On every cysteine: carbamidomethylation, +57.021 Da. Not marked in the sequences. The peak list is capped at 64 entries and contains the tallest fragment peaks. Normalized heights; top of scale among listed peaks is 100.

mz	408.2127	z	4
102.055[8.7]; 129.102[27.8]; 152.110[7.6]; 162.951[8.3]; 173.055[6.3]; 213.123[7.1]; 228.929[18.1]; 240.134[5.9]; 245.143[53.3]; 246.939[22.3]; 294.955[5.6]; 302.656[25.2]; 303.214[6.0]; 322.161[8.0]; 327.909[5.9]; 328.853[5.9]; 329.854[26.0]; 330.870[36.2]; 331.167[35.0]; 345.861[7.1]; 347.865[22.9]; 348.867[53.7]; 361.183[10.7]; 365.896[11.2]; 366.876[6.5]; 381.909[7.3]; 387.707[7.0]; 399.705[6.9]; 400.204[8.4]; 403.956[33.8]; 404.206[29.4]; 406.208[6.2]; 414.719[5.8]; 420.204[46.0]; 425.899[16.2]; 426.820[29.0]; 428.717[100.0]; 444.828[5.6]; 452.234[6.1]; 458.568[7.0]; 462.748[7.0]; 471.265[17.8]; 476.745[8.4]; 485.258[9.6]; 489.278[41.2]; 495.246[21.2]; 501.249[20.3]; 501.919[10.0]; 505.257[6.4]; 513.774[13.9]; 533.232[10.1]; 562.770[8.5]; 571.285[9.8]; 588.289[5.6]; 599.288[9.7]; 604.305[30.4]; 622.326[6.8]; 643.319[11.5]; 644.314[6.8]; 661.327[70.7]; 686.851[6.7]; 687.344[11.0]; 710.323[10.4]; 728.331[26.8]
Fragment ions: 303.214 -> y2 +RK, 152.110 -> y2²⁺, 489.278 -> y4 +GE, 245.143 -> y4²⁺, 604.305 -> y5 +D, 302.656 -> y5²⁺, 661.327 -> y6 +G, 331.167 -> y6²⁺, 387.707 -> y7²⁺ +L, 622.326 -> y13²⁺, 686.851 -> y14²⁺ +E, 501.249 -> y15³⁺ +E, 400.204 -> b8²⁺, 428.717 -> b9²⁺ +G, 485.258 -> b10²⁺ +L, 513.774 -> b11²⁺ +G, 571.285 -> b12²⁺ +D, 495.246 -> b15³⁺ +GER, 129.102 -> y1-H2O, 471.265 -> y4-H2O, 643.319 -> y6-H2O, 322.161 -> y6-H2O²⁺, 240.134 -> b2-H2O, 420.204 -> b9-NH3²⁺, 476.745 -> b10-NH3²⁺, 505.257 -> b11-NH3²⁺, 562.770 -> b12-NH3²⁺, 403.956 -> prec-NH3⁴⁺, 173.055 -> int. GD, 102.055 -> imm(E), 404.206 -> prec-NH3⁴⁺ isotope
Proposed peptides:
1) KEEGRAGAGLGDGERK (very high)
Elemental formula: C65H112N24O25
Calculated monoisotopic mass: 1628.8230 Da
Mass error: -0.8 ppm
Matched intensity: 61%
Cleavages seen: 10 of 15
From protein: Serrate RNA effector molecule homolog (SRRT, Q9BXP5)
Protein positions: 286-301
Species: Homo sapiens
Precursor neutral mass: 1628.822 Da

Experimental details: The sample under study is from Homo sapiens. The protein sample was treated with trypsin for digestion. Tandem mass spectra were obtained by HCD.